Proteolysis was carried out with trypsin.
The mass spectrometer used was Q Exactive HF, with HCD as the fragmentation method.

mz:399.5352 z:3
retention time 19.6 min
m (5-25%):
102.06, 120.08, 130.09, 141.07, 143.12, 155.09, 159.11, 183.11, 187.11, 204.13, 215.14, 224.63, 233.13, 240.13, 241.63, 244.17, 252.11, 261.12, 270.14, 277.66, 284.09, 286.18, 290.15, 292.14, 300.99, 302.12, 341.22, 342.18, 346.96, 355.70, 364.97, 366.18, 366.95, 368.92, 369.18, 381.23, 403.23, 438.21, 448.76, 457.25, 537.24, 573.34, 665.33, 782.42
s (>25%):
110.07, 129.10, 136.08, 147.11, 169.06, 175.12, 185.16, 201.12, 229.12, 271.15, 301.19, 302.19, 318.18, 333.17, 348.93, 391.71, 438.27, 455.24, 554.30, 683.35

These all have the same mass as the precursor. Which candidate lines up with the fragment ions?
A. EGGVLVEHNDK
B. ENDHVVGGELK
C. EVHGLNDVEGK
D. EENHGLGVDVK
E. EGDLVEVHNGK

Answer: E (EGDLVEVHNGK). Matching b and y ions: 1 for A, 1 for B, 5 for C, 1 for D and 10 for E.

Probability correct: 0.99
Fragment matches:
147.11: y1
204.13: y2
318.18: y3
455.24: y4
554.30: y5
277.66: y5²⁺
683.35: y6
342.18: y6²⁺
782.42: y7
391.71: y7²⁺
129.10: y1-H2O
130.09: y1-NH3
187.11: y2-NH3
438.21: y4-NH3
665.33: y6-H2O
333.17: y6-H2O²⁺
169.06: b2-H2O
284.09: b3-H2O
102.06: a1
201.12: internal DL-CO
229.12: internal DL
252.11: internal HN
366.18: internal EVH
110.07: Imm-H